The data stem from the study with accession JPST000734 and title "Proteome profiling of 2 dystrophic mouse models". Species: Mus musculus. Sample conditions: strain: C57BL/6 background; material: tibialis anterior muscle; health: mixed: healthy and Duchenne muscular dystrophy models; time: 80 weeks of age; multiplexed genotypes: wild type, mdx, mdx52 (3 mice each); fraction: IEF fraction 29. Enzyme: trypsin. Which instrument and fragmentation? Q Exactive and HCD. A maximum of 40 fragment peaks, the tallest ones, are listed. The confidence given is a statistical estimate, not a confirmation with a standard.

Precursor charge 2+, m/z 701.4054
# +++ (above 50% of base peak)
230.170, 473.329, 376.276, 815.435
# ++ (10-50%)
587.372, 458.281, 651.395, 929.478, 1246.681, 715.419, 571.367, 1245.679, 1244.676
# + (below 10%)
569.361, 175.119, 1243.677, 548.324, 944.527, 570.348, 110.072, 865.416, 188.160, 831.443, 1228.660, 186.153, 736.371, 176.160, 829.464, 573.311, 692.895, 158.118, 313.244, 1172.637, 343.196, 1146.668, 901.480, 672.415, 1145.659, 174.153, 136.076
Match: [TMT6plex]-K[Succinyl]LEDNPK[TMT6plex] - 90%
Mass error: +3.2 ppm
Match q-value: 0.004
Source protein: Elongation factor 1-alpha 2 (Eef1a2, P62631)
Position in protein: 386-392
Precursor neutral mass: 1400.796 Da
Order not shown by the fragments: E3-D4
Marked peaks: 230.170 is whole tag | 473.329 is y2 | 376.276 is y1 | 815.435 is b4 | 587.372 is y3 | 458.281 is b1 | 929.478 is b5 | 571.367 is b2 | 569.361 is y3-H2O | 944.527 is y6 | 570.348 is y3-NH3 | 831.443 is y5 | 692.895 is precursor-NH3++ | 901.480 is a5 | 672.415 is a3